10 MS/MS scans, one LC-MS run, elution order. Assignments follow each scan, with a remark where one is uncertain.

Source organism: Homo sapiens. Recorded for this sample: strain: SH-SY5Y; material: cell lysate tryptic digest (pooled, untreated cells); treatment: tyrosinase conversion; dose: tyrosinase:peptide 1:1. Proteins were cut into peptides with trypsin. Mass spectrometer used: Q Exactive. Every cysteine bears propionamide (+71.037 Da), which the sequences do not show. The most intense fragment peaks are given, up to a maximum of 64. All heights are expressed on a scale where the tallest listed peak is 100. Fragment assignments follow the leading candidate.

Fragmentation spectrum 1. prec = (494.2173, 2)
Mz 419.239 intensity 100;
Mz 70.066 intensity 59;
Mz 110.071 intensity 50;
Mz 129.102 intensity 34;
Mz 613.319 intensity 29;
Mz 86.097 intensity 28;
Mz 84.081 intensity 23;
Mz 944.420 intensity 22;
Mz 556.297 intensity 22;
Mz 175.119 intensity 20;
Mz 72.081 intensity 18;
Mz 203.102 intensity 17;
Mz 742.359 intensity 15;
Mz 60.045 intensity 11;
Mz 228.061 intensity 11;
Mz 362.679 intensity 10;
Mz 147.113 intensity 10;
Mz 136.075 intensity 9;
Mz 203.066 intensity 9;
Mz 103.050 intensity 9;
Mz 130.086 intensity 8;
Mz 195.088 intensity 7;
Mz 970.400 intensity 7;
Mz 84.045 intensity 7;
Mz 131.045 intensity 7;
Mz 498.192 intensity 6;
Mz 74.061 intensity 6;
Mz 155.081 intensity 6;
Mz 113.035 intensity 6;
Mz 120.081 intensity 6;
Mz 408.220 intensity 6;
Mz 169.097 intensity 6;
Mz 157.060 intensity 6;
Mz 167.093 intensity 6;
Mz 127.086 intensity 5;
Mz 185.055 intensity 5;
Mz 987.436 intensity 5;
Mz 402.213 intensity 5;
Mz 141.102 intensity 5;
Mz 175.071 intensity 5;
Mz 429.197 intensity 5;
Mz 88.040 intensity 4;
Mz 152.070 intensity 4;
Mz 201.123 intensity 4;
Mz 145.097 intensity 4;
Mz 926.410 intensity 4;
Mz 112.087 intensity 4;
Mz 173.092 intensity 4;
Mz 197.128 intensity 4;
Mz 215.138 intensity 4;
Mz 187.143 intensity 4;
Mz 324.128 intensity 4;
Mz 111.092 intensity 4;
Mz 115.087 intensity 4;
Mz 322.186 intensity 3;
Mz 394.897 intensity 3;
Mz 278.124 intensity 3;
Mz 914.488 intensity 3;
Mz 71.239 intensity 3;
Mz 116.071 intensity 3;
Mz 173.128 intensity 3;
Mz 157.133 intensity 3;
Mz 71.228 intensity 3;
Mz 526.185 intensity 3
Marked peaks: 419.239 is y3 | 70.066 is immonium P | 110.071 is immonium H | 613.319 is y5 | 556.297 is y4 | 175.119 is y1 | 742.359 is y6 | 60.045 is immonium S | 228.061 is b2-H2O | 362.679 is y6-H2O(2+) | 103.050 is a1 | 195.088 is internal GH | 84.045 is immonium E-H2O | 131.045 is b1 | 120.081 is immonium F | 167.093 is internal GH-CO | 402.213 is y3-NH3 | 429.197 is y7(2+) | 88.040 is immonium D | 112.087 is immonium R-NH3 | 324.128 is internal EGH | 322.186 is y2
Peptide candidates: {"(+43.01)-SDEGHPFR": 0.90}
Modifications: carbamylation on the N-terminus; Precursor error: -0.6 ppm; Share of listed intensity explained: 55%

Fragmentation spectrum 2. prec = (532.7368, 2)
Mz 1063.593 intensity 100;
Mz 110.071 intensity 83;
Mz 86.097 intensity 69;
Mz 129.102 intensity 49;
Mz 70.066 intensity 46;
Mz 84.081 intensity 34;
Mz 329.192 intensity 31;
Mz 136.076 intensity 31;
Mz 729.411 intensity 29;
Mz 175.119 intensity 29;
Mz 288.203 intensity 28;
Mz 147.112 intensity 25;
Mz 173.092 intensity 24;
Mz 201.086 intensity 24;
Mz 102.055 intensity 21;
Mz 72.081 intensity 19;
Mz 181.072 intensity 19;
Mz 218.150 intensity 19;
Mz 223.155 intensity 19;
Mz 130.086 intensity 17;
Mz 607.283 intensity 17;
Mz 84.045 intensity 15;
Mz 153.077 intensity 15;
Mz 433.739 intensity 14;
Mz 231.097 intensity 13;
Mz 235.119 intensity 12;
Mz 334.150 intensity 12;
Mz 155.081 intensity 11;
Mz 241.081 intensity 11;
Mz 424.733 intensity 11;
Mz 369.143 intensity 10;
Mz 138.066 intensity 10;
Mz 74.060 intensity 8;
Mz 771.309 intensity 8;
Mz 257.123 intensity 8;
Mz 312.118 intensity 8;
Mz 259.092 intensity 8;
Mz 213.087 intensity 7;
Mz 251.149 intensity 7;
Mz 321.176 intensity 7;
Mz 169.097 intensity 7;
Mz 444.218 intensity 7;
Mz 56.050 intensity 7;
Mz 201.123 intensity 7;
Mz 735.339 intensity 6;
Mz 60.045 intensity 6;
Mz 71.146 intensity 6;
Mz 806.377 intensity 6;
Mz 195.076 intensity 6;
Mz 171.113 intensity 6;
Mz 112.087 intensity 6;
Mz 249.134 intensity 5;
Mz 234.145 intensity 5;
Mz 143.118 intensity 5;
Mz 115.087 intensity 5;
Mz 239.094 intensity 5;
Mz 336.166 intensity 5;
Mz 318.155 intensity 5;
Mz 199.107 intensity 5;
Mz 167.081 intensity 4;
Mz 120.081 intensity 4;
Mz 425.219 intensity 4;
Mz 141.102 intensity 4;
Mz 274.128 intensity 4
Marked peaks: 110.071 is immonium H | 86.097 is immonium L/I | 129.102 is y1-H2O | 84.081 is immonium K-NH3 | 136.076 is immonium Y | 147.112 is y1 | 181.072 is b1 | 130.086 is y1-NH3 | 153.077 is a1 | 771.309 is y7 | 321.176 is y3 | 60.045 is immonium S | 234.145 is y2
Peptide candidates: {"(+43.01)-HIGYDDSSK": 0.75}

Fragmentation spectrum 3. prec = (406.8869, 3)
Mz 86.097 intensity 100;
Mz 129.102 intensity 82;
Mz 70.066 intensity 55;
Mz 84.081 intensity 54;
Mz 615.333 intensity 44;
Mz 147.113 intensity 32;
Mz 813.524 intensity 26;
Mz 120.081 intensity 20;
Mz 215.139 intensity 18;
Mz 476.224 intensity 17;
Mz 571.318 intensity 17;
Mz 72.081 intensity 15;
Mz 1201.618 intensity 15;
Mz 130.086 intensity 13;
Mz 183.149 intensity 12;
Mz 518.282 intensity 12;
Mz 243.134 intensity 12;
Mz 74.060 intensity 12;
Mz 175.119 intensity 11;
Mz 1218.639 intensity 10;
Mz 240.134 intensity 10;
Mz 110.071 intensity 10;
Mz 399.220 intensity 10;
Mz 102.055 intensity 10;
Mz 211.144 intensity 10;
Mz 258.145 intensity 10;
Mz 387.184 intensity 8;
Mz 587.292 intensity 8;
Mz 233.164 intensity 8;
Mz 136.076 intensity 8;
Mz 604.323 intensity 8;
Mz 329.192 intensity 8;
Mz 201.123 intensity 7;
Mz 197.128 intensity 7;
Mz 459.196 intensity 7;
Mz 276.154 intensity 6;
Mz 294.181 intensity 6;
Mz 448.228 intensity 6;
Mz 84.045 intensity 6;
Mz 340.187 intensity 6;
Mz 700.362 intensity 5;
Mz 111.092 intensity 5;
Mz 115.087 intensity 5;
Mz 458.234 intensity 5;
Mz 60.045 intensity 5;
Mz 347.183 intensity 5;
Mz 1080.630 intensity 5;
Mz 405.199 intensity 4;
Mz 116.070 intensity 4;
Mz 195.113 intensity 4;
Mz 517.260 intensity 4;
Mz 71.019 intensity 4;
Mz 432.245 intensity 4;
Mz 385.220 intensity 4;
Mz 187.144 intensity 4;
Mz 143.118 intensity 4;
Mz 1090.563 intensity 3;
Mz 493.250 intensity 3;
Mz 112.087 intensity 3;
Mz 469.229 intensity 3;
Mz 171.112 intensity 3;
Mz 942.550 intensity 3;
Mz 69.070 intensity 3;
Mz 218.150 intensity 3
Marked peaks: 86.097 is immonium L/I | 129.102 is y1-H2O | 70.066 is immonium P | 84.081 is immonium K-NH3 | 615.333 is y5 | 147.113 is y1 | 120.081 is immonium F | 215.139 is internal LE-CO | 476.224 is b3 | 130.086 is y1-NH3 | 183.149 is internal PL-CO | 518.282 is y4 | 243.134 is internal LE | 74.060 is y1(2+) | 1218.639 is p | 399.220 is b6-NH3(2+) | 102.055 is immonium E | 211.144 is internal PL | 258.145 is y2-H2O | 387.184 is y3-H2O | 587.292 is b4-NH3 | 604.323 is b4 | 459.196 is b3-NH3 | 276.154 is y2 | 448.228 is a3 | 84.045 is immonium E-H2O | 340.187 is internal PLE | 347.183 is b2 | 405.199 is y3 | 112.087 is immonium R-NH3 | 469.229 is internal PLEE
Peptide candidates: {"(+43.01)-RFEKPLEEK": 0.80}

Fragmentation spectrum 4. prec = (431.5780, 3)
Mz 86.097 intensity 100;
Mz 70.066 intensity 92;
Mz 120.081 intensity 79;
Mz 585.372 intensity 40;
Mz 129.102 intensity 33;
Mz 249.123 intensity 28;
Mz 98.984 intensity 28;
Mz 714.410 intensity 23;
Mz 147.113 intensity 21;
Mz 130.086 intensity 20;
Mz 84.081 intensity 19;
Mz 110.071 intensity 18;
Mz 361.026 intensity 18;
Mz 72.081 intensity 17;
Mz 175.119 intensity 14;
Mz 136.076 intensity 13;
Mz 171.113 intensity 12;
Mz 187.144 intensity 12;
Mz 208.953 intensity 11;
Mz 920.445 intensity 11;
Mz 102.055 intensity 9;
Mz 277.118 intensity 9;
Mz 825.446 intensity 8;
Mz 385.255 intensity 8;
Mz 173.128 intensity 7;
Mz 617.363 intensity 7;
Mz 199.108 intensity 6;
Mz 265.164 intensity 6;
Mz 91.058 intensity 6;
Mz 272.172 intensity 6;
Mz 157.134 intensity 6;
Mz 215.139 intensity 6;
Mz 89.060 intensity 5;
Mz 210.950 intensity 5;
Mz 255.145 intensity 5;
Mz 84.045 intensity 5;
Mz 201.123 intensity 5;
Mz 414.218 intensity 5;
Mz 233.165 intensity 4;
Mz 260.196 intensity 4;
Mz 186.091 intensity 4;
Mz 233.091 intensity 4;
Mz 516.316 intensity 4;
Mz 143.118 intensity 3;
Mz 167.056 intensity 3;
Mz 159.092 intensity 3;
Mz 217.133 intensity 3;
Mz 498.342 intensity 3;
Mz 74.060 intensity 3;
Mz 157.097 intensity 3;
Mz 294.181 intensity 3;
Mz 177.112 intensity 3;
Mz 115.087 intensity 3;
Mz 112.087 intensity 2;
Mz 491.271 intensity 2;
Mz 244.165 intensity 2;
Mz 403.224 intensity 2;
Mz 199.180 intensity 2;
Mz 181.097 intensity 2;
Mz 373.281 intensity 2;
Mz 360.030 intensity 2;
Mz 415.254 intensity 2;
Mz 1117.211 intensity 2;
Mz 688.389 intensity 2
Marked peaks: 86.097 is immonium L/I | 70.066 is immonium P | 129.102 is y1-H2O | 147.113 is y1 | 130.086 is y1-NH3 | 84.081 is immonium K-NH3 | 110.071 is immonium H | 72.081 is immonium V | 171.113 is a2 | 187.144 is y3(2+) | 920.445 is b9 | 102.055 is immonium E | 825.446 is y7 | 199.108 is b2 | 215.139 is internal TL | 84.045 is immonium E-H2O | 260.196 is y2 | 74.060 is y1(2+) | 157.097 is internal GV | 294.181 is b3-H2O | 491.271 is y9(2+) | 181.097 is b2-H2O | 373.281 is y3 | 688.389 is y6
Peptide candidates: {"PTLGVHEADLLK": 0.85}
Modifications: none; Precursor error: -1.1 ppm; Share of listed intensity explained: 51%

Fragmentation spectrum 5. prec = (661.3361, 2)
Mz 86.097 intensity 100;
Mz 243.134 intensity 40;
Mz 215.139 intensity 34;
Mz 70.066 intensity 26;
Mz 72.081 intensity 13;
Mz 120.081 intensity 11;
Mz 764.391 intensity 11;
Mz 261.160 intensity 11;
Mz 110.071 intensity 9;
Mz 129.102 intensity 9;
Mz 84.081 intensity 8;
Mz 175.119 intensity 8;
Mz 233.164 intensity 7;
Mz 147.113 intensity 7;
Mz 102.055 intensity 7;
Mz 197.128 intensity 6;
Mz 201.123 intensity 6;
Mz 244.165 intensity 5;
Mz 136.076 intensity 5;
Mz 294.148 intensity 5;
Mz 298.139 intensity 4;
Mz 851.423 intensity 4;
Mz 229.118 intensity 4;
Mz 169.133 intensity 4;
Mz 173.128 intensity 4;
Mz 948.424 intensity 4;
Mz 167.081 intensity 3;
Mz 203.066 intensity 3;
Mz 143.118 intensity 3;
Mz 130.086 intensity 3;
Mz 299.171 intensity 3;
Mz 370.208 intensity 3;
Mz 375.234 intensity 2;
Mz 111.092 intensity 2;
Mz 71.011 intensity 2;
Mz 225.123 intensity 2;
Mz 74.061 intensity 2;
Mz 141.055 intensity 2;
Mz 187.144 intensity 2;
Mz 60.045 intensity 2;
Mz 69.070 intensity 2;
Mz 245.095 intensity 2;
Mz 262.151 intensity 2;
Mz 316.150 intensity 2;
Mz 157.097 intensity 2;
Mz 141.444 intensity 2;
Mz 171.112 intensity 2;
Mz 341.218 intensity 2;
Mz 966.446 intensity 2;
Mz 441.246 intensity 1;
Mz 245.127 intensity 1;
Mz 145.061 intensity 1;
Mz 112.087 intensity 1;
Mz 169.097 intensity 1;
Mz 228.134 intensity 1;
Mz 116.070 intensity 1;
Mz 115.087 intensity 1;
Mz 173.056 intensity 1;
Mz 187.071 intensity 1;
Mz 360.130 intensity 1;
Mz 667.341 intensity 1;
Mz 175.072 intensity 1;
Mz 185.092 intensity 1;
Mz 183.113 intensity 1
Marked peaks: 86.097 is immonium L/I | 243.134 is b2 | 215.139 is a2 | 70.066 is immonium P | 764.391 is y6 | 175.119 is y1 | 102.055 is immonium E | 201.123 is internal IS | 136.076 is immonium Y | 298.139 is internal IDS-H2O | 851.423 is y7 | 229.118 is internal ID | 173.128 is internal IS-CO | 167.081 is internal SP-H2O | 203.066 is internal DS | 375.234 is y3 | 225.123 is b2-H2O | 60.045 is immonium S | 262.151 is y2 | 316.150 is internal IDS | 157.097 is internal SP-CO | 966.446 is y8 | 245.127 is y2-NH3 | 112.087 is immonium R-NH3 | 667.341 is y5 | 175.072 is internal DS-CO | 185.092 is internal SP | 183.113 is internal IS-H2O
Peptide candidates: {"IEIDSPYEISR": 0.99}
Modifications: none; Precursor error: +1.1 ppm; Share of listed intensity explained: 66%

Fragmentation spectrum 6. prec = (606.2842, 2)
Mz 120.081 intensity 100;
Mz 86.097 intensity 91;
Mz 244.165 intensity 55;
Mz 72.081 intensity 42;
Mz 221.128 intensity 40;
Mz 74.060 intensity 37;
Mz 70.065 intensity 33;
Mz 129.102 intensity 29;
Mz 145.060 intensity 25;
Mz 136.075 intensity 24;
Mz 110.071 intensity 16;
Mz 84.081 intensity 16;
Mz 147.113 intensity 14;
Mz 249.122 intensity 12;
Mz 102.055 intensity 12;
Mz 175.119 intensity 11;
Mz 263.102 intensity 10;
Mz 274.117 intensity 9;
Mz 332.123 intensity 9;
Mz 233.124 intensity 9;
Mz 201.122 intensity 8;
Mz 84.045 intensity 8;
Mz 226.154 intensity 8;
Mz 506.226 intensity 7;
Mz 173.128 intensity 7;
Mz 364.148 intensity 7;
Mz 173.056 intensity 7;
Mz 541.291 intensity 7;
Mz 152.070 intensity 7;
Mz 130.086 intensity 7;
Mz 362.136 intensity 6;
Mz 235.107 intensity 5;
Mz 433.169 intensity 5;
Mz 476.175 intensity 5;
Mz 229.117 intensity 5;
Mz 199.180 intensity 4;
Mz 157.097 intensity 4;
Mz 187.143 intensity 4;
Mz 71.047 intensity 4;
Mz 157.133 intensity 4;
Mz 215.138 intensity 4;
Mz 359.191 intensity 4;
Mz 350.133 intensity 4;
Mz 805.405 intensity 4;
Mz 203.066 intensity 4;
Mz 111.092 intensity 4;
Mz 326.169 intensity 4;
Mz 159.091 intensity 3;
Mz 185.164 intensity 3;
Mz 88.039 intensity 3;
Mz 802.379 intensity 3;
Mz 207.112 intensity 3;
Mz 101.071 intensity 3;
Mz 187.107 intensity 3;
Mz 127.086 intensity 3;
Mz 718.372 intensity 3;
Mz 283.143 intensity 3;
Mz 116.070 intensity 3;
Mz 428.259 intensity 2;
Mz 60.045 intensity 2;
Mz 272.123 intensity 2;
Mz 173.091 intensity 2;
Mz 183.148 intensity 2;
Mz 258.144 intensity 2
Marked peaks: 120.081 is immonium F | 86.097 is immonium L/I | 244.165 is y2 | 72.081 is immonium V | 74.060 is immonium T | 70.065 is immonium P | 129.102 is y1-H2O | 145.060 is b1 | 84.081 is immonium K-NH3 | 147.113 is y1 | 263.102 is internal FD | 274.117 is b2-H2O | 332.123 is internal FDS-H2O | 201.122 is internal SI | 226.154 is y2-H2O | 506.226 is y4 | 173.128 is internal SI-CO | 130.086 is y1-NH3 | 362.136 is internal VM(+15.99)D | 235.107 is internal FD-CO | 476.175 is b4-H2O | 359.191 is y3 | 350.133 is internal FDS | 805.405 is y7 | 203.066 is internal DS | 88.039 is immonium D | 718.372 is y6 | 60.045 is immonium S
Peptide candidates: {"(+43.01)-TFDSIVM(+15.99)DPK": 0.75}

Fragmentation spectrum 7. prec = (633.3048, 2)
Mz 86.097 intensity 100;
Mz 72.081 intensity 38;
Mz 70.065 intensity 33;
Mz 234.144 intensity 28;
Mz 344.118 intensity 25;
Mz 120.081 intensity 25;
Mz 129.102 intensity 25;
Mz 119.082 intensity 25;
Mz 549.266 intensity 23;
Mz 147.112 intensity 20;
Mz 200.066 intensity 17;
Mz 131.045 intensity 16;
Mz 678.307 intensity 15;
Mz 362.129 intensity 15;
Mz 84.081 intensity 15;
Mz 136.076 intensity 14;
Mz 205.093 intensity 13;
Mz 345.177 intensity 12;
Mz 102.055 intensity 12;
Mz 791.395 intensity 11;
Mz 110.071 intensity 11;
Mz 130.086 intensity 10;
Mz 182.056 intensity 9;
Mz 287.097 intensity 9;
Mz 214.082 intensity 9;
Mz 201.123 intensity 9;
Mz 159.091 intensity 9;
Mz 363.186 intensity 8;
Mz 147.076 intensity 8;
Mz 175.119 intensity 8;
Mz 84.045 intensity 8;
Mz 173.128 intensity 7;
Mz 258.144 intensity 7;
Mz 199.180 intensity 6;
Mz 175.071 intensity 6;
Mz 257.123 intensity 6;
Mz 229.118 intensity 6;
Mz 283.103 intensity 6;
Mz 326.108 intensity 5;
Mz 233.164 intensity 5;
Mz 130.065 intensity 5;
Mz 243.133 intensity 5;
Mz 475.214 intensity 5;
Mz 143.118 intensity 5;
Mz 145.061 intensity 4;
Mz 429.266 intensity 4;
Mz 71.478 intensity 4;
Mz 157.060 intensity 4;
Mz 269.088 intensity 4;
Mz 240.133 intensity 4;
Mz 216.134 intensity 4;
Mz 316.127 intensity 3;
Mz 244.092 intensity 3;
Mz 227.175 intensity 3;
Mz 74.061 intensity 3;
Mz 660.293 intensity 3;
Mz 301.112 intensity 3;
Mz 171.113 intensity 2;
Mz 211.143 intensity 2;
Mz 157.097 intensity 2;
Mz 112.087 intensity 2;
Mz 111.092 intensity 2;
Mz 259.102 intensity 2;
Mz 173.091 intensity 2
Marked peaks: 86.097 is immonium L/I | 234.144 is y2 | 344.118 is b4-H2O | 129.102 is y1-H2O | 549.266 is y4 | 147.112 is y1 | 200.066 is b2-H2O | 131.045 is b1 | 678.307 is y5 | 362.129 is b4 | 84.081 is immonium K-NH3 | 345.177 is y3-H2O | 102.055 is immonium E | 791.395 is y6 | 130.086 is y1-NH3 | 287.097 is b3-H2O | 159.091 is immonium W | 363.186 is y3 | 147.076 is internal SS-CO | 84.045 is immonium E-H2O | 258.144 is internal SGL | 199.180 is internal LL-CO | 175.071 is internal SS | 243.133 is internal LE | 475.214 is b5 | 143.118 is internal GL-CO | 145.061 is internal SG | 157.060 is internal SS-H2O | 240.133 is internal SGL-H2O | 216.134 is y2-H2O | 316.127 is internal EW | 227.175 is internal LL | 660.293 is y5-H2O | 171.113 is internal GL
Peptide candidates: {"(+43.01)-SSSGLLEWESK": 0.85}
Modifications: carbamylation on the N-terminus; Precursor error: +1.2 ppm; Share of listed intensity explained: 63%

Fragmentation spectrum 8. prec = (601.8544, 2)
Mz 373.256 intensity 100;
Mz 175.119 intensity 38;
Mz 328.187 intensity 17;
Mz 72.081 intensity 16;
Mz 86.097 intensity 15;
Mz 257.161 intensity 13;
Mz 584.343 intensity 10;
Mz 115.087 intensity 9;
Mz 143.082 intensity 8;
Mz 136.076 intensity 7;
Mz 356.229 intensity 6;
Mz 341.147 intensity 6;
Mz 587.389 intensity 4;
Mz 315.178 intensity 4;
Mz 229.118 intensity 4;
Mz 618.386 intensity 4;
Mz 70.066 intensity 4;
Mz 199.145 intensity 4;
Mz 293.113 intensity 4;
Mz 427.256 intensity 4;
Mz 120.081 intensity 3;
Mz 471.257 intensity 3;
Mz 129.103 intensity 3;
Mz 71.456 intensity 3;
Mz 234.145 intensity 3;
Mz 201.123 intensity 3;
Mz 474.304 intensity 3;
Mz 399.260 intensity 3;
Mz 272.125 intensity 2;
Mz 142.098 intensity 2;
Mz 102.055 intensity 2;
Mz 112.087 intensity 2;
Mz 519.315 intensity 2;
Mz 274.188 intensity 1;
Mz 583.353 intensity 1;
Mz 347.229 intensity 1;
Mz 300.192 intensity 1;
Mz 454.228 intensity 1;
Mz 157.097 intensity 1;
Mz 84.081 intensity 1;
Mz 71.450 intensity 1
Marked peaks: 72.081 is immonium V | 86.097 is immonium L/I | 115.087 is a1 | 143.082 is b1 | 341.147 is b3-H2O | 618.386 is y6 | 129.103 is y1-H2O | 234.145 is y2 | 272.125 is b2 | 102.055 is immonium E | 519.315 is y5 | 347.229 is y3 | 454.228 is b4-H2O | 84.081 is immonium K-NH3
Peptide candidates: {"(+43.01)-VESLLVTAISK": 0.75}

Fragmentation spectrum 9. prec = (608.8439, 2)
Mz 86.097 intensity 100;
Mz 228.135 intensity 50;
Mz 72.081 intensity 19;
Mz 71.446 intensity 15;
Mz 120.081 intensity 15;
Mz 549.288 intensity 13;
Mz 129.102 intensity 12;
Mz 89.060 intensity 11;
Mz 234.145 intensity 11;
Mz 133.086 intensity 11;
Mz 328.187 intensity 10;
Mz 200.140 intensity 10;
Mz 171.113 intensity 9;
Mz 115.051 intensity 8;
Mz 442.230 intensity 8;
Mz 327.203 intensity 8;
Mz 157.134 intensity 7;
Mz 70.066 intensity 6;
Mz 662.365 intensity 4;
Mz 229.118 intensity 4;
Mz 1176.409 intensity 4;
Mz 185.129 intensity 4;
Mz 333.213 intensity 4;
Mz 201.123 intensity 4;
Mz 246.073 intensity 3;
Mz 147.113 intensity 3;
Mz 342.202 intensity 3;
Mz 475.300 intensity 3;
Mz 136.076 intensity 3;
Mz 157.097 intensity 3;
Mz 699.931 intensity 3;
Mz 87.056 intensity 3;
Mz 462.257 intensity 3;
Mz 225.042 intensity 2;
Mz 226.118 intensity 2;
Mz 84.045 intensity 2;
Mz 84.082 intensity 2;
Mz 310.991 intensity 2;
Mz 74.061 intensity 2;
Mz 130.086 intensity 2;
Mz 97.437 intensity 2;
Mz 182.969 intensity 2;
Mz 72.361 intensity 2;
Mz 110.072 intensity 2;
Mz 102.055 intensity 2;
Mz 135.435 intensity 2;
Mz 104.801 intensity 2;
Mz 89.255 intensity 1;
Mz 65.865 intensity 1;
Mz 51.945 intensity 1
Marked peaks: 86.097 is immonium L/I | 228.135 is b2 | 72.081 is immonium V | 549.288 is y5 | 129.102 is y1-H2O | 234.145 is y2 | 328.187 is internal LVD | 200.140 is a2 | 115.051 is b1 | 442.230 is b4 | 327.203 is b3 | 229.118 is internal DI | 333.213 is y3 | 201.123 is internal LS | 147.113 is y1 | 342.202 is internal DIL | 87.056 is a1 | 462.257 is y4 | 84.045 is immonium E-H2O | 84.082 is immonium K-NH3 | 130.086 is y1-NH3 | 102.055 is immonium E
Peptide candidates: {"(+43.01)-ALVDILSEVSK": 0.90}
Modifications: carbamylation on the N-terminus; Precursor error: +1.8 ppm; Share of listed intensity explained: 69%

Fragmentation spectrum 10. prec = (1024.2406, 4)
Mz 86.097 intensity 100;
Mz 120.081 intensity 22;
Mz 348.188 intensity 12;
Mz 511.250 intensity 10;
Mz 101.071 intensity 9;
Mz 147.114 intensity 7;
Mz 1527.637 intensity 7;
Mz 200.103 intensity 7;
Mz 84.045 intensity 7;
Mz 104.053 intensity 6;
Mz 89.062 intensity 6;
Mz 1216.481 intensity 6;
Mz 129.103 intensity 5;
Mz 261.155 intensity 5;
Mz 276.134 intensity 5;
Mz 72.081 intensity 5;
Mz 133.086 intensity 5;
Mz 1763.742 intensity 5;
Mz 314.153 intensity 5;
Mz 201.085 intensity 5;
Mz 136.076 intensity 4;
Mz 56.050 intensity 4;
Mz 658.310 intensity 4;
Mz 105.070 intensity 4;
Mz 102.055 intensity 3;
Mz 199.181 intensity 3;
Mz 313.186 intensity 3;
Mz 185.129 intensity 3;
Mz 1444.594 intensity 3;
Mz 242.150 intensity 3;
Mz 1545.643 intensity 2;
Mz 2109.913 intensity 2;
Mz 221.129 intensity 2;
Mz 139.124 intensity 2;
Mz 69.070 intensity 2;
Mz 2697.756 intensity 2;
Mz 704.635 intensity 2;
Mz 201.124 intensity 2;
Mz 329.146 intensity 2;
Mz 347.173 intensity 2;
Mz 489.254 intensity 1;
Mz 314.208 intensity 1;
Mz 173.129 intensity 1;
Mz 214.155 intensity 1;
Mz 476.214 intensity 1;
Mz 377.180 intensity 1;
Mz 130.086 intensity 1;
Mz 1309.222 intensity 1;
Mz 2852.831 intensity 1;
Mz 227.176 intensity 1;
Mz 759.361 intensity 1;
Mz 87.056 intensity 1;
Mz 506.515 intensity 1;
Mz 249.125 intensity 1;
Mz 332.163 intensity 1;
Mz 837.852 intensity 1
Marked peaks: 86.097 is immonium L/I | 120.081 is immonium F | 348.188 is y3 | 511.250 is y4 | 101.071 is immonium Q | 147.114 is y1 | 1527.637 is b13-H2O | 200.103 is internal QA | 84.045 is immonium E-H2O | 104.053 is immonium M | 1216.481 is b10 | 129.103 is y1-H2O | 261.155 is y2 | 276.134 is internal FQ | 72.081 is immonium V | 1763.742 is b15 | 314.153 is internal LMS-H2O | 201.085 is internal AE | 136.076 is immonium Y | 658.310 is y5 | 102.055 is immonium E | 199.181 is internal LI-CO | 313.186 is internal IAQ | 185.129 is internal IA | 1444.594 is b12 | 242.150 is internal QL | 1545.643 is b13 | 2109.913 is b18 | 221.129 is internal TF-CO | 201.124 is internal SL | 329.146 is internal QAE | 347.173 is internal AFQ | 314.208 is internal SLI | 173.129 is internal SL-CO | 214.155 is internal QL-CO | 476.214 is internal FQAE | 130.086 is y1-NH3 | 227.176 is internal LI | 759.361 is y6 | 87.056 is immonium N | 249.125 is internal TF | 332.163 is internal LMS | 837.852 is b14-H2O(2+)
Peptide candidates: {"(+43.01)-PEEVHHGEEEVETFAFQAEIAQLMSLIINTFYSNK": 0.35}